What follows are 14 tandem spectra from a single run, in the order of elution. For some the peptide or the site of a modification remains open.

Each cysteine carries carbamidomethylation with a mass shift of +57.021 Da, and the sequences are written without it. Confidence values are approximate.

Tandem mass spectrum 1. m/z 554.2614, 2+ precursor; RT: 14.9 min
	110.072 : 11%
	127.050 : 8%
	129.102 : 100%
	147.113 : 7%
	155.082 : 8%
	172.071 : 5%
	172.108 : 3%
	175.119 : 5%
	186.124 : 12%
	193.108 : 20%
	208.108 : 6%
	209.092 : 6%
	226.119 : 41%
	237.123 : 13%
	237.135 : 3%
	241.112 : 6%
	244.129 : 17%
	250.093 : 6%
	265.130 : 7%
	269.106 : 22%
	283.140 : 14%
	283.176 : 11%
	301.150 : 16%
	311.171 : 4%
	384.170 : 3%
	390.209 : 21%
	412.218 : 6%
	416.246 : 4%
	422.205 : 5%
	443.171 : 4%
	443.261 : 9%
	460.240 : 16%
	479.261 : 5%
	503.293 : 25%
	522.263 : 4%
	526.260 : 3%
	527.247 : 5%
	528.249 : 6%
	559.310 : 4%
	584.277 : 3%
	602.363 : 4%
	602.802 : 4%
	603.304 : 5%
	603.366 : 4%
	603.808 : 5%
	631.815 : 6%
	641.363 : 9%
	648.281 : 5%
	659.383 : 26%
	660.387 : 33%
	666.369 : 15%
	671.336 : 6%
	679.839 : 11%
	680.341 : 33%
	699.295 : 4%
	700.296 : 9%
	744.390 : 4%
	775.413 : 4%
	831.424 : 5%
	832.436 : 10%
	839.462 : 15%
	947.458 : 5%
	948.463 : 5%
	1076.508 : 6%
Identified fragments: 110.07 [imm H], 129.10 [y1-H2O], 147.11 [y1], 237.12 [a2], 244.13 [y2-H2O], 390.21 [y7-CH4SO^2], 422.21 [y7^2], 460.24 [y4], 522.26 [parent-CH4SO^2], 559.31 [y5], 648.28 [b5]
Possible peptides: {"TYM[Oxidation]HVPTDK": 0.90}
Cleavages seen: 4 of 8
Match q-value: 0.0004
Organism: Phaffia rhodozyma

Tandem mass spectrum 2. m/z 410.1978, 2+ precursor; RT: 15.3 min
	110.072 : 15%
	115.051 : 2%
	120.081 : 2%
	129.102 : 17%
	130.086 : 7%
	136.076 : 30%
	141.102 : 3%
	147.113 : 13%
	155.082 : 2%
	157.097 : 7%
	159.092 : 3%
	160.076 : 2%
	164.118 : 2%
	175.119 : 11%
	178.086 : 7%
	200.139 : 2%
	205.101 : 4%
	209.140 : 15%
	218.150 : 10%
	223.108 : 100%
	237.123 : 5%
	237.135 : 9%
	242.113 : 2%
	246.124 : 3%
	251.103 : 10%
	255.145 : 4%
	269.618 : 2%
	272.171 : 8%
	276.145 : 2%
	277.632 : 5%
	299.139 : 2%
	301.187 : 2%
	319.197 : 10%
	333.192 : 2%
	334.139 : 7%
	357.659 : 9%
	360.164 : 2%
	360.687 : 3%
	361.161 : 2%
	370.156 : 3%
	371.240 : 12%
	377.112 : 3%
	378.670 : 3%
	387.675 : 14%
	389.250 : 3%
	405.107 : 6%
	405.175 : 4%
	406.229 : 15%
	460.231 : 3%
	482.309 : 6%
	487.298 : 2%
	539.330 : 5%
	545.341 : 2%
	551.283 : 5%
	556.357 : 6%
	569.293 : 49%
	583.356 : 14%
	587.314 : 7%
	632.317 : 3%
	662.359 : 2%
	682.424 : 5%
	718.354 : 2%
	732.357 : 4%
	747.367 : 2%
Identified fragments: 129.10 [y1-H2O], 130.09 [y1-NH3], 136.08 [imm Y], 147.11 [y1], 200.14 [y2-H2O], 218.15 [y2], 223.11 [a2], 251.10 [b2], 276.15 [y5-H2O^2], 301.19 [y3-H2O], 319.20 [y3], 406.23 [y4], 551.28 [y5-H2O], 569.29 [y5], 732.36 [y6]
Possible peptides: {"SYYSTAK": 0.99}
Cleavages seen: 6 of 6
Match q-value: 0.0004
Organism: Phaffia rhodozyma

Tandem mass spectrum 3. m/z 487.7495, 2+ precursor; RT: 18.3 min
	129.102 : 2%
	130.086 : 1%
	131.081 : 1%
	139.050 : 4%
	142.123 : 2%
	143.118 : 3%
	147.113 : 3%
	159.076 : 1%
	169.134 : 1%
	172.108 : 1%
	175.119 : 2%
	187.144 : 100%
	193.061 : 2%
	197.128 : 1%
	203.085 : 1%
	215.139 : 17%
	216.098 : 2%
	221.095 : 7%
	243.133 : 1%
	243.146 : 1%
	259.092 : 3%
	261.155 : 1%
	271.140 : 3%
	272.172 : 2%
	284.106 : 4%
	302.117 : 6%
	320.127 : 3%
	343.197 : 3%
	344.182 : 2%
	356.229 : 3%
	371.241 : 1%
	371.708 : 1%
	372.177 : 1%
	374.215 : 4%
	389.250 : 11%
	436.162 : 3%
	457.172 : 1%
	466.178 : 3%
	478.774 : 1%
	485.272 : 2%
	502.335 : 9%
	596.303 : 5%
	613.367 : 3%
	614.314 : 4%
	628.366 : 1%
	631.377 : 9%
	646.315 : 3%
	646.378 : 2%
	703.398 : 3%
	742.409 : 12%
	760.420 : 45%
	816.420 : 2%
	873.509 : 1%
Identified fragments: 131.08 [a2], 159.08 [b2], 175.12 [y1], 216.10 [b3], 271.14 [y5-H2O^2], 272.17 [y2], 646.32 [y6], 816.42 [y8]
Possible peptides: {"SAGLSTGEPR": 0.90}
Cleavages seen: 5 of 9
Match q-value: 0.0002
Organism: Phaffia rhodozyma

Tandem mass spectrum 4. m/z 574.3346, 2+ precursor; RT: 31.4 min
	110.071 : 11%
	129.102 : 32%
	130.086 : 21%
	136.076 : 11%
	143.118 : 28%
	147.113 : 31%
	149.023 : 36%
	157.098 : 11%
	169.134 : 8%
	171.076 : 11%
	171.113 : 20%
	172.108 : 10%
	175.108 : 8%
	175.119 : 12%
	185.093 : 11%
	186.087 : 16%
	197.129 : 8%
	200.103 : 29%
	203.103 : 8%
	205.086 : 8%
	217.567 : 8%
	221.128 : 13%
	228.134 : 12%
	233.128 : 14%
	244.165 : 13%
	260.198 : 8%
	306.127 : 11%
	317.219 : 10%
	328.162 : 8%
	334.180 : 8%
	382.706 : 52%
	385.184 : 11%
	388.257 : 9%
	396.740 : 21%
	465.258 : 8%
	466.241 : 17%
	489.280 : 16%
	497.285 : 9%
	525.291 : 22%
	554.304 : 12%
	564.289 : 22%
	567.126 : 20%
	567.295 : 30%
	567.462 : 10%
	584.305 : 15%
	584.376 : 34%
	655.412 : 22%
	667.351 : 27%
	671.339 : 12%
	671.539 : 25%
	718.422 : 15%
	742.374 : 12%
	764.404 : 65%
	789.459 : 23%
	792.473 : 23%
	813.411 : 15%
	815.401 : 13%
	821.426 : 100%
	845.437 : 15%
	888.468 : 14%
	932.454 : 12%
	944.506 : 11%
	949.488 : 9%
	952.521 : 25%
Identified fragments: 110.07 [imm H], 129.10 [y1-H2O], 130.09 [y1-NH3], 143.12 [a2], 147.11 [y1], 171.11 [b2], 228.13 [b3], 260.20 [y2], 317.22 [y3], 388.26 [y4], 396.74 [y8^2], 489.28 [y10^2], 564.29 [b6], 584.38 [y6], 655.41 [y7], 792.47 [y8], 888.47 [b10]
Possible peptides: {"GIGQHAPVAGIK": 0.99}
Cleavages seen: 9 of 11
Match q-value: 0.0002
Organism: Phaffia rhodozyma

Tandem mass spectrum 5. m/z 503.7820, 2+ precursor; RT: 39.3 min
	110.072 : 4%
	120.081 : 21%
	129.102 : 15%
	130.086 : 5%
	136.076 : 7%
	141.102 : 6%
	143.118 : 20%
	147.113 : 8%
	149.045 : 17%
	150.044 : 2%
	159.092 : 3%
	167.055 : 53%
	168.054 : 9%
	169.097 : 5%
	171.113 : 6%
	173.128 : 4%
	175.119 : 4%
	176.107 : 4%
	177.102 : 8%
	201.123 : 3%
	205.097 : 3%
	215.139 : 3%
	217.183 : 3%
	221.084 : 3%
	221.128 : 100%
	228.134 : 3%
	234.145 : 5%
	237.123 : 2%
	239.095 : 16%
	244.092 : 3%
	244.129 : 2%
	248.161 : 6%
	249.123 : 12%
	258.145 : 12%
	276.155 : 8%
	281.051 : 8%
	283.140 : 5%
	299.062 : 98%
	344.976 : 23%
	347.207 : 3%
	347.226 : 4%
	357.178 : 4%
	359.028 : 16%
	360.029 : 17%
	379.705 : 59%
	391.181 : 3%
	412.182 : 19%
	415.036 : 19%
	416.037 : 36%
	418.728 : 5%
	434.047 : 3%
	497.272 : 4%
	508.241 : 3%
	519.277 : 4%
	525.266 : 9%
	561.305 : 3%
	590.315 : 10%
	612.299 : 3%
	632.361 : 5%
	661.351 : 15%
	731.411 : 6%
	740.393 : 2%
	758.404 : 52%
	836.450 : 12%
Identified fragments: 120.08 [imm F], 129.10 [y1-H2O], 130.09 [y1-NH3], 143.12 [a2], 147.11 [y1], 171.11 [b2], 228.13 [b3], 258.15 [y2-H2O], 276.16 [y2], 391.18 [y3], 418.73 [y7^2], 519.28 [y4], 632.36 [y5], 731.41 [b7], 836.45 [y7]
Possible peptides: {"GLGFIKDEK": 0.90}
Cleavages seen: 7 of 8
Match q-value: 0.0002
Organism: Phaffia rhodozyma
Likely also present: TFPANEISK (2+, m/z 503.76): 234.15 [y2], 249.12 [b2], 347.23 [y3], 590.32 [y5], 661.35 [y6], 758.40 [y7]

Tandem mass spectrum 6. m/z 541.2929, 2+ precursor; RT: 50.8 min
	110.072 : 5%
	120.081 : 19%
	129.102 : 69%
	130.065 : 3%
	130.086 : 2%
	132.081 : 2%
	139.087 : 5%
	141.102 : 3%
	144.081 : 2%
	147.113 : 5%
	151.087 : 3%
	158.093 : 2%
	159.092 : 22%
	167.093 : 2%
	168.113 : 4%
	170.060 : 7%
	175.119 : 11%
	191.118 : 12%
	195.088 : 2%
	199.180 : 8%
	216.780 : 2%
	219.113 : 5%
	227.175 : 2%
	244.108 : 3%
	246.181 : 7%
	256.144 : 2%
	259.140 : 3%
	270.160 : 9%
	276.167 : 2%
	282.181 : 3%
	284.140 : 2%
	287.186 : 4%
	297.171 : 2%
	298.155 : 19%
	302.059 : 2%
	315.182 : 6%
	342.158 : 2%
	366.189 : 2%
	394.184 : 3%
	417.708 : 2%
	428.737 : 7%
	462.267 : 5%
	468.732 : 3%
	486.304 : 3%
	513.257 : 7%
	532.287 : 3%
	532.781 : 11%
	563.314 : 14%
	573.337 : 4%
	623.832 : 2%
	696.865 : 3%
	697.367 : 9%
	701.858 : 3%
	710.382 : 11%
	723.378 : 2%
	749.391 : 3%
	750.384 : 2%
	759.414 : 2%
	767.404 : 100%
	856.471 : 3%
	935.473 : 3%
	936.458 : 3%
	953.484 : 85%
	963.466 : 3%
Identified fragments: 120.08 [imm F], 158.09 [y1-NH3], 159.09 [imm W], 175.12 [y1], 244.11 [internal-WG], 259.14 [y2-NH3], 276.17 [y2], 287.19 [a2], 297.17 [b2-H2O], 298.16 [b2-NH3], 315.18 [b2], 462.27 [y4], 468.73 [y8-NH3^2], 532.29 [parent-H2O^2], 532.78 [parent-NH3^2], 563.31 [y5], 710.38 [y6], 749.39 [y7-H2O], 750.38 [y7-NH3], 767.40 [y7], 935.47 [y8-H2O], 936.46 [y8-NH3], 953.48 [y8]
Possible peptides: {"KWGFTSVTR": 0.99}
Cleavages seen: 7 of 8
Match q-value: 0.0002
Organism: Phaffia rhodozyma

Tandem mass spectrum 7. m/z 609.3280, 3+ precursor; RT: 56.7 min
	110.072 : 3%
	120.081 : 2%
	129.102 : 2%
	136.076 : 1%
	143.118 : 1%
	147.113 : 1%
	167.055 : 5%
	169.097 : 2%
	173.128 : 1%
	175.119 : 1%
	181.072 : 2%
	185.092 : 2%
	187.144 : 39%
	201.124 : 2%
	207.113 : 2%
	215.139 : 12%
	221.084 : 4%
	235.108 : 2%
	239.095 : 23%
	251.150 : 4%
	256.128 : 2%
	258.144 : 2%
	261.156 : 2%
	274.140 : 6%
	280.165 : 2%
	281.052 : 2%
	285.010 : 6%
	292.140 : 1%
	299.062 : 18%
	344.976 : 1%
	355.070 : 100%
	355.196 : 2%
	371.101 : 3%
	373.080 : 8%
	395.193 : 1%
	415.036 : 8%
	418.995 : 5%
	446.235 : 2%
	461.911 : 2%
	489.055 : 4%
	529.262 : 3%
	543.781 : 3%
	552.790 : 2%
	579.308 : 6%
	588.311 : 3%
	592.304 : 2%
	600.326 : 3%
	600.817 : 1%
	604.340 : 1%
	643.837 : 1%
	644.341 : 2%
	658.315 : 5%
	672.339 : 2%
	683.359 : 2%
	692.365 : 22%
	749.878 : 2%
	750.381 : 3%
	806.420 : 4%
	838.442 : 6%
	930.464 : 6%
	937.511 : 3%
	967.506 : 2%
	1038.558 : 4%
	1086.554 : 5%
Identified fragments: 129.10 [y1-H2O], 147.11 [y1], 187.14 [a2], 215.14 [b2], 258.14 [internal-SLG], 261.16 [y3], 355.20 [internal-PSLG], 446.24 [y5], 543.78 [y12^2], 600.33 [y13^2], 643.84 [y14^2], 644.34 [y14^2 iso1], 658.32 [y7], 683.36 [y15-H2O^2], 692.37 [y15^2], 749.88 [y16^2], 750.38 [y16^2 iso1], 806.42 [y17^2], 930.46 [y10], 1086.55 [y12]
Possible peptides: {"TILDPSLGVGSKPDGQGGK": 0.99}
Cleavages seen: 11 of 18
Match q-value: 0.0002
Organism: Phaffia rhodozyma

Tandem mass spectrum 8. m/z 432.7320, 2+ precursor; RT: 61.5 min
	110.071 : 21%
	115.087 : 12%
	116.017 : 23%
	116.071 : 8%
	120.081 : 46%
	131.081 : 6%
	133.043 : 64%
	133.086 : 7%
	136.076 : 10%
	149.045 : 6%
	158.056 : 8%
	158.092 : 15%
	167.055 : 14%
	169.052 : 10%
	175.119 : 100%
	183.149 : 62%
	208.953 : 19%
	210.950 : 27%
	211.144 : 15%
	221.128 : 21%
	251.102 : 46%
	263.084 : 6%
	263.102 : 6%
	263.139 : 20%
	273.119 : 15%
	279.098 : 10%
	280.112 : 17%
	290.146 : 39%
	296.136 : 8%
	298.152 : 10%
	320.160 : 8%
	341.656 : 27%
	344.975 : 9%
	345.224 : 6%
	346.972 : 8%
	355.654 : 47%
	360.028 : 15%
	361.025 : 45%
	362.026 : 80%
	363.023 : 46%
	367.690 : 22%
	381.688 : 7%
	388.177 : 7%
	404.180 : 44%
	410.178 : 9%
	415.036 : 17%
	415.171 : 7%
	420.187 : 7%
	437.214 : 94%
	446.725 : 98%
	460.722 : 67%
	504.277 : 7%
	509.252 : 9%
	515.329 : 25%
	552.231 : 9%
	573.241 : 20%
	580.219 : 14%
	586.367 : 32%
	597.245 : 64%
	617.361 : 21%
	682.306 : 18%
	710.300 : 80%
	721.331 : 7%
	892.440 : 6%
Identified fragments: 136.08 [imm Y], 158.09 [y1-NH3], 175.12 [y1], 251.10 [a2], 279.10 [b2], 345.22 [y3], 515.33 [y5], 586.37 [y6]
Possible peptides: {"DYAGLLGR": 0.80, "YDALLNR": 0.05}
Different peptides fit this precursor.
Likely also present: SAHNYHPLPICFDR (4+, m/z 432.46): 290.15 [y2], 296.14 [b3], 410.18 [b4], 437.21 [y3], 573.24 [b5], 597.25 [y4], 710.30 [b6]

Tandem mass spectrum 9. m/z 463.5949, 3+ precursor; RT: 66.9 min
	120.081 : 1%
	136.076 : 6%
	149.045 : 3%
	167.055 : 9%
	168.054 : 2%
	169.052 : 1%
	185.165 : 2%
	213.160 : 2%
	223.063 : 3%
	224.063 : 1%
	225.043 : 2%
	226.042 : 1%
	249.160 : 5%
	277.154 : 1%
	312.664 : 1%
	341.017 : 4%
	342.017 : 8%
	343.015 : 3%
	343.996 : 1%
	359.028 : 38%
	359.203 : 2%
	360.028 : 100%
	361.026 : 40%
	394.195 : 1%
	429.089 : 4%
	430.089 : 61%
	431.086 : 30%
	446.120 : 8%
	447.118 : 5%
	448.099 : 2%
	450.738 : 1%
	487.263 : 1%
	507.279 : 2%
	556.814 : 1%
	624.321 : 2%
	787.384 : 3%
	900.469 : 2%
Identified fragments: 136.08 [imm Y], 249.16 [a2], 277.15 [b2], 312.66 [y5^2], 359.20 [y3], 394.20 [y6^2], 450.74 [y7^2], 487.26 [y4], 507.28 [y8^2], 556.81 [y9^2], 624.32 [y5], 787.38 [y6], 900.47 [y7]
Possible peptides: {"YIVLLYHQPSR": 0.90}
Cleavages seen: 7 of 10
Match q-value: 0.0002
Organism: Phaffia rhodozyma

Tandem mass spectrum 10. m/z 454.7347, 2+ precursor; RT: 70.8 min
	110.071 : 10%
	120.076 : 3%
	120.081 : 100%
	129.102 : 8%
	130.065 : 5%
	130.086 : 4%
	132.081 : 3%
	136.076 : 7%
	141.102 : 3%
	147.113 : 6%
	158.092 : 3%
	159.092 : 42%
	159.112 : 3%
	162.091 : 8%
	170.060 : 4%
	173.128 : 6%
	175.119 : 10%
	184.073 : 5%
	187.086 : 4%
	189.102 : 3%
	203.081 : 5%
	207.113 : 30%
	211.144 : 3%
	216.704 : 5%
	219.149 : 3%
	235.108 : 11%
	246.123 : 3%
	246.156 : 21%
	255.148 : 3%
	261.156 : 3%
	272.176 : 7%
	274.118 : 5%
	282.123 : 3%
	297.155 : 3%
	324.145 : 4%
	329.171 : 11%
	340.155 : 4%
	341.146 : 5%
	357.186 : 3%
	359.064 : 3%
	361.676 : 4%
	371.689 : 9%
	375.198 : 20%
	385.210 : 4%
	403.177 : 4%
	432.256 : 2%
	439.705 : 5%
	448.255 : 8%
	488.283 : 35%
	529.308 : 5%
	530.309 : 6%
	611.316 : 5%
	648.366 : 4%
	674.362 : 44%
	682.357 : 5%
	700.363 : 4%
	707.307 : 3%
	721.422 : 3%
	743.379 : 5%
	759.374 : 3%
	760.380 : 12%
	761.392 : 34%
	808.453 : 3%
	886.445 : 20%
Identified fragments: 120.08 [imm F], 158.09 [y1-NH3], 159.09 [imm W], 175.12 [y1], 207.11 [a2], 235.11 [b2], 246.12 [internal-SW-CO], 246.16 [y2], 274.12 [internal-SW], 329.17 [y5-NH3^2], 357.19 [y3-H2O], 375.20 [y3], 403.18 [b3-H2O], 488.28 [y4], 674.36 [y5], 743.38 [y6-H2O], 761.39 [y6]
Possible peptides: {"FSWIEAR": 0.99}
Cleavages seen: 6 of 6
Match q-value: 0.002
Organism: Phaffia rhodozyma

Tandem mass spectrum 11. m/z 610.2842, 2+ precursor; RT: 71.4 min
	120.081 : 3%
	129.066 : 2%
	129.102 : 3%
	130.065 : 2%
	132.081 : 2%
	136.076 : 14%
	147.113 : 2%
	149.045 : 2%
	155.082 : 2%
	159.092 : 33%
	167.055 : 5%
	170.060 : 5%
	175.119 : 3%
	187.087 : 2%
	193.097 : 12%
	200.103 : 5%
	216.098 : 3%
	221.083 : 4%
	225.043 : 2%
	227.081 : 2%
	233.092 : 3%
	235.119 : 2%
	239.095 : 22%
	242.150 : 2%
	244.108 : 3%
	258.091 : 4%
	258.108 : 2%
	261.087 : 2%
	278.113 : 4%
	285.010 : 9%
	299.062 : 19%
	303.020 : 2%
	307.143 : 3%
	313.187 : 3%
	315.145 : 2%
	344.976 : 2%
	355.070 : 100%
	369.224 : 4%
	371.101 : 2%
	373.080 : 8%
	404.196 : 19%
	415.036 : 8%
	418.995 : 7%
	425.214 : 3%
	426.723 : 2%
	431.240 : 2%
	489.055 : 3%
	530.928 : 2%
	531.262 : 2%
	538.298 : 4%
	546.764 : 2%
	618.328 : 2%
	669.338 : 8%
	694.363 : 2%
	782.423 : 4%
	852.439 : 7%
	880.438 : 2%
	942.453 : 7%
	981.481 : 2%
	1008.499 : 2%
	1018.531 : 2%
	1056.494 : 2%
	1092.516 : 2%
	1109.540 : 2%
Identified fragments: 136.08 [imm Y], 175.12 [y1], 261.09 [b2-NH3], 278.11 [b2], 425.21 [y3], 538.30 [y4], 669.34 [y5], 782.42 [y6], 942.45 [y7], 1056.49 [y8]
Possible peptides: {"YNCLMLSYR": 0.90}
Cleavages seen: 7 of 8
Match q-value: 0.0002
Organism: Phaffia rhodozyma
Likely also present: GYWGAALQEPHTIPCK (3+, m/z 609.97): 147.11 [y1], 307.14 [y2], 404.20 [y3], 618.33 [y5], 852.44 [y7], 981.48 [y8], 1109.54 [y9]

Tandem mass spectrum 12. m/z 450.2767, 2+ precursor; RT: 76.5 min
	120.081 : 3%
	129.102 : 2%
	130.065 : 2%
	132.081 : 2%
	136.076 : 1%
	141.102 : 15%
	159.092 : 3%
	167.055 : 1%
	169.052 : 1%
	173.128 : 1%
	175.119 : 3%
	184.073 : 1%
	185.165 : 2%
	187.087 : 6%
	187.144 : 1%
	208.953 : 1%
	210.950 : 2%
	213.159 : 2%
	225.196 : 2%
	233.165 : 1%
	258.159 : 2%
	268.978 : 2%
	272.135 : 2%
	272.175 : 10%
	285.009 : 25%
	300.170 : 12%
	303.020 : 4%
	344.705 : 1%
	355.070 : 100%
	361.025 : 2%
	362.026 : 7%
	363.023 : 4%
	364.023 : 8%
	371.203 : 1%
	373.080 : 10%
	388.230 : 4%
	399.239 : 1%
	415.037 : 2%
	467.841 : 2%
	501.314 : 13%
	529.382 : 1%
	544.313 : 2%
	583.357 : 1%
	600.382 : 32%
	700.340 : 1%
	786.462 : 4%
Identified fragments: 159.09 [imm W], 175.12 [y1], 272.14 [y2-NH3], 272.18 [a2], 300.17 [b2], 371.20 [y3-NH3], 388.23 [y3], 399.24 [b3], 501.31 [y4], 583.36 [y5-NH3], 600.38 [y5], 786.46 [y6]
Possible peptides: {"LWVLVNR": 0.99}
Cleavages seen: 5 of 6
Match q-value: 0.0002
Organism: Phaffia rhodozyma

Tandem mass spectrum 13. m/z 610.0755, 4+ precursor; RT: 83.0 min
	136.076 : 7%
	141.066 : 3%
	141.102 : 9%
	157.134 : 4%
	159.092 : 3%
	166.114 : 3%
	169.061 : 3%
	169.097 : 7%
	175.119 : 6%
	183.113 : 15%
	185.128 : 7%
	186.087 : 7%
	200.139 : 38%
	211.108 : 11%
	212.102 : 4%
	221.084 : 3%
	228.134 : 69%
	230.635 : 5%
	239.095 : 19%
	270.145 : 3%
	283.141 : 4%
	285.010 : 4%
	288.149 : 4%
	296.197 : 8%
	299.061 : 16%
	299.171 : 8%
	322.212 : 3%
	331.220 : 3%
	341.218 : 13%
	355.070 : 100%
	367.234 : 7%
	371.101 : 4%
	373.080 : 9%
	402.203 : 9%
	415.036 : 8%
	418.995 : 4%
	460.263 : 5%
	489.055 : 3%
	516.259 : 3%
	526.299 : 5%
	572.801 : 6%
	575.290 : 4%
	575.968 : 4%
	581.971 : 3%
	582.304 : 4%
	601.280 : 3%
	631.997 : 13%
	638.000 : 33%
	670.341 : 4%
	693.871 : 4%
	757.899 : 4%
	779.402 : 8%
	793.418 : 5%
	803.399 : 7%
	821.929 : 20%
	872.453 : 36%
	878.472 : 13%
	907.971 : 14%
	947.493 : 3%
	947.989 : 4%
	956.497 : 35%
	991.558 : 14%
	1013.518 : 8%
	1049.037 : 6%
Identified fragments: 141.10 [internal-PA-CO], 157.13 [internal-IA-CO], 166.11 [y2^2], 169.10 [internal-PA], 175.12 [y1], 185.13 [internal-IA], 186.09 [internal-AN], 200.14 [a2], 211.11 [b2-NH3], 212.10 [internal-NP], 228.13 [b2], 230.64 [y3^2], 270.15 [internal-PAT], 283.14 [internal-ANP], 288.15 [y4^2], 299.17 [internal-NIA], 331.22 [y2], 341.22 [b3], 402.20 [y6^2], 460.26 [y3], 516.26 [y8^2], 526.30 [b5], 572.80 [y9^2], 575.29 [y4], 581.97 [y14^3], 582.30 [y14^3 iso1], 638.00 [y16^3], 693.87 [y10^2], 757.90 [y11^2], 793.42 [y12^2], 803.40 [y6], 821.93 [y13^2], 872.45 [y14^2], 907.97 [y15^2], 947.49 [y16-H2O^2], 947.99 [y16-NH3^2], 956.50 [y16^2], 1013.52 [y17^2], 1049.04 [y18^2]
Possible peptides: {"LNIANPATGAQK[GG]LLDIDDERR": 0.99}
Cleavages seen: 17 of 20
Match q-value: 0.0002
Organism: Phaffia rhodozyma

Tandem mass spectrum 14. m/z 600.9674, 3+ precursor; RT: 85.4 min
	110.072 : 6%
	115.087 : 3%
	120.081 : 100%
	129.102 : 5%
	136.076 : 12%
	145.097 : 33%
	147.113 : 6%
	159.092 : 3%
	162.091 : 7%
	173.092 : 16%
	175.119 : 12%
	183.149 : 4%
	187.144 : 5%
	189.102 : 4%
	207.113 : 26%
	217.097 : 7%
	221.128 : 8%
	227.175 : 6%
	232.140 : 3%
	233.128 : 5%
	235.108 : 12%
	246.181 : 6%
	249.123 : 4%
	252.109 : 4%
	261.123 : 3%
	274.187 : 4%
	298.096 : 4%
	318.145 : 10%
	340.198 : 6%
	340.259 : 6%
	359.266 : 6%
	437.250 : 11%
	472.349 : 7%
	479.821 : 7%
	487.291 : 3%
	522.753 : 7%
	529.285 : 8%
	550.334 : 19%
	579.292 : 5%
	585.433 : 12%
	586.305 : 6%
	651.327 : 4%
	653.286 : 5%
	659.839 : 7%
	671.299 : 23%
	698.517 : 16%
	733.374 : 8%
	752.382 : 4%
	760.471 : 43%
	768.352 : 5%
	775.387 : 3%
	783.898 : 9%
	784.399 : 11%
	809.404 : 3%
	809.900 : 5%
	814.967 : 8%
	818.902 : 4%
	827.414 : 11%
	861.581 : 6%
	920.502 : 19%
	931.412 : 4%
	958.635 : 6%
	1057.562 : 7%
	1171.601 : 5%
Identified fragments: 110.07 [imm H], 120.08 [imm F], 136.08 [imm Y], 175.12 [y1], 207.11 [a2], 217.10 [b2-H2O], 221.13 [internal-TF-CO], 227.18 [internal-IL], 235.11 [b2], 249.12 [internal-TF], 252.11 [internal-NH], 274.19 [y2], 298.10 [internal-HC], 318.15 [b3-H2O], 437.25 [y3], 487.29 [internal-PILY], 529.29 [y8^2], 550.33 [y4], 586.31 [y9^2], 651.33 [y10-NH3^2], 659.84 [y10^2], 733.37 [y11^2], 760.47 [y6], 775.39 [y12-NH3^2], 783.90 [y12^2], 784.40 [y12^2 iso1], 818.90 [y13-NH3^2], 827.41 [y13^2], 920.50 [y7], 1057.56 [y8], 1171.60 [y9]
Possible peptides: {"FSTFFNHCPILYVR": 0.99}
Cleavages seen: 12 of 13
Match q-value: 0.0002
Organism: Phaffia rhodozyma

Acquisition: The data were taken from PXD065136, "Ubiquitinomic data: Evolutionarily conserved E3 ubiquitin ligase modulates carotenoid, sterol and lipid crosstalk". The sample originates from Phaffia rhodozyma. Conditions of this sample: strain: CBS 6938; genotype: wild type; material: cells; time: 12 h culture; extract: K-ε-GG ubiquitin remnant peptide enrichment. Protein cleavage by trypsin. These are HCD spectra acquired on Q Exactive HF-X.